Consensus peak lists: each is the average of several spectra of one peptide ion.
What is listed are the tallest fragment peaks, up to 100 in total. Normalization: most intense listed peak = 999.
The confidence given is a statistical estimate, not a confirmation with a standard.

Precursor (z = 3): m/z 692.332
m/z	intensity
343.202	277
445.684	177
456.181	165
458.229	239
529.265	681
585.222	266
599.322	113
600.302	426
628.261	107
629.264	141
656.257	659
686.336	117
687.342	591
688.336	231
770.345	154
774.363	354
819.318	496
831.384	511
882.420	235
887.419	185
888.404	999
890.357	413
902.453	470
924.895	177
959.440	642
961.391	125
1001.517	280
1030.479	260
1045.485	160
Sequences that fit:
1. ILPWGDEAYAAGGSSAAN[+0.9840]APR - 99%
Elemental formula: C91H135N25O31
Calculated mass: 2073.9756 Da
Intensity explained: 63%
Cleavages seen: 11 of 20
Residues whose order the peaks leave open: P3-A8, A19-R21
Assigned peaks:
888.404  y10
529.265  y5
656.257  internal PWGDEA
959.440  y11
831.384  y9
600.302  y6
774.363  y8
343.202  y3
585.222  internal PWGDE
1030.479  y12
458.229  y4
882.420  b8
924.895  y19++
456.181  internal PWGD
1045.485  b9

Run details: The analysed material came from Zea mays. Method used for fragmentation: CID.